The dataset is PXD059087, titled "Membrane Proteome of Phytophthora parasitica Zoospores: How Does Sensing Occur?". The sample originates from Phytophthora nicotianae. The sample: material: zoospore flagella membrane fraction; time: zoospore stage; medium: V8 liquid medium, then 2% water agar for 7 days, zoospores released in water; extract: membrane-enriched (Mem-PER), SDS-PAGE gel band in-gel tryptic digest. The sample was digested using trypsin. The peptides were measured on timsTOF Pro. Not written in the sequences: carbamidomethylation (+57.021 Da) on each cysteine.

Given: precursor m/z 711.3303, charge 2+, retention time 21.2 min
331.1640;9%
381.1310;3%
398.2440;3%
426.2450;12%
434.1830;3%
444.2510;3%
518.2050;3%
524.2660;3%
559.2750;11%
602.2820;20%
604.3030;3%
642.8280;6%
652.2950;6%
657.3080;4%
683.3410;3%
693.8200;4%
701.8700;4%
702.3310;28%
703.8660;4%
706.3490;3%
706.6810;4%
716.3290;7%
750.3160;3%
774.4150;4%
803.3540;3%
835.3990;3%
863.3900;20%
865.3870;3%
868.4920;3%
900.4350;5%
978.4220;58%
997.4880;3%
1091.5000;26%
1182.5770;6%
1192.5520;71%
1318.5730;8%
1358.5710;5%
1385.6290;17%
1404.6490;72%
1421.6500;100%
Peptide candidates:
- TQTIDFNPADGDK: almost certain
Monoisotopic mass: 1420.6470 Da
Mass error: -0.7 ppm
Share of listed intensity explained: 50%
Cleavages seen: 7 of 12
Precursor neutral mass: 1420.646 Da
Residues whose order the peaks leave open: T1-Q2, P8-A9, D10-K13
Ions assigned:
m/z 331.1640: b3
m/z 426.2450: b4-18
m/z 434.1830: y4
m/z 444.2510: b4
m/z 559.2750: b5
m/z 602.2820: y6
m/z 652.2950: y12-17^2+
m/z 702.3310: precursor-18^2+
m/z 706.3490: b6
m/z 716.3290: y7
m/z 803.3540: b7-17
m/z 863.3900: y8
m/z 978.4220: y9
m/z 1091.5000: y10
m/z 1192.5520: y11